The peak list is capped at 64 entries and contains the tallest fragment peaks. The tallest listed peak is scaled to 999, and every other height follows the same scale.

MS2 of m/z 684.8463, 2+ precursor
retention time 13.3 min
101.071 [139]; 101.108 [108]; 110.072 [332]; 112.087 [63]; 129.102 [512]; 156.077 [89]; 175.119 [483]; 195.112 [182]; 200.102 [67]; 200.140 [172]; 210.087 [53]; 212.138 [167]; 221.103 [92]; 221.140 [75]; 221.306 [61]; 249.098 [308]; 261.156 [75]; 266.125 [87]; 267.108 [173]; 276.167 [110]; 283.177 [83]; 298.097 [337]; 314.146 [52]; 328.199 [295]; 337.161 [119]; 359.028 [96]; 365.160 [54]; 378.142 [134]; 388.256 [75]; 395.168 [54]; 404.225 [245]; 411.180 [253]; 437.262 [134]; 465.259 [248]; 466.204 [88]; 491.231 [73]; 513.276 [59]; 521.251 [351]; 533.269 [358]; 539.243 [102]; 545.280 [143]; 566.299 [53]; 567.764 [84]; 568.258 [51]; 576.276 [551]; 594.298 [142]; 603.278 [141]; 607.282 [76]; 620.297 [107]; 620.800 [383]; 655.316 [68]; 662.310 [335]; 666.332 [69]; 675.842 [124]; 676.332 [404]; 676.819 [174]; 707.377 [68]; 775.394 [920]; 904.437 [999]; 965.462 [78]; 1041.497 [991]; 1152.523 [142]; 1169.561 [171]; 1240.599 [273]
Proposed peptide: KAQHELEEQTR (high)
Mods: none
Formula: C56H93N19O21
Calculated mass: 1367.6793 Da
Mass error: -0.9 ppm
Cleavages seen: 10 of 10
Residues whose order the peaks leave open: none
Marked peaks: [(175.119, "y1"), (276.167, "y2"), (404.225, "y3"), (533.269, "y4"), (662.310, "y5"), (775.394, "y6"), (904.437, "y7"), (1041.497, "y8"), (521.251, "y8^2"), (1169.561, "y9"), (1240.599, "y10"), (620.800, "y10^2"), (200.140, "b2"), (328.199, "b3"), (465.259, "b4"), (594.298, "b5"), (707.377, "b6"), (965.462, "b8"), (1152.523, "y9-NH3"), (576.276, "y9-H2O^2"), (101.108, "a1"), (437.262, "a4"), (675.842, "parent-H2O^2"), (676.332, "parent-NH3^2"), (200.102, "int AQ"), (249.098, "int HE-H2O"), (266.125, "int QH"), (267.108, "int HE"), (337.161, "int AQH"), (395.168, "int QHE"), (466.204, "int AQHE"), (101.071, "Imm-Q"), (110.072, "Imm-H"), (112.087, "Imm-R-NH3")]

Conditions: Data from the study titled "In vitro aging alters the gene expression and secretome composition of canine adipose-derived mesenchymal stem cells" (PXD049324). The specimen is from Canis lupus familiaris. The sample: strain: adipose-derived mesenchymal stem cells; material: secretome (conditioned culture medium); health: healthy donor; medium: serum-free DMEM low glucose, 48 h; extract: TCA/deoxycholate protein precipitation, trypsin digest. Peptides were generated by digestion with trypsin. The experiment used Q Exactive Plus as its mass spectrometer.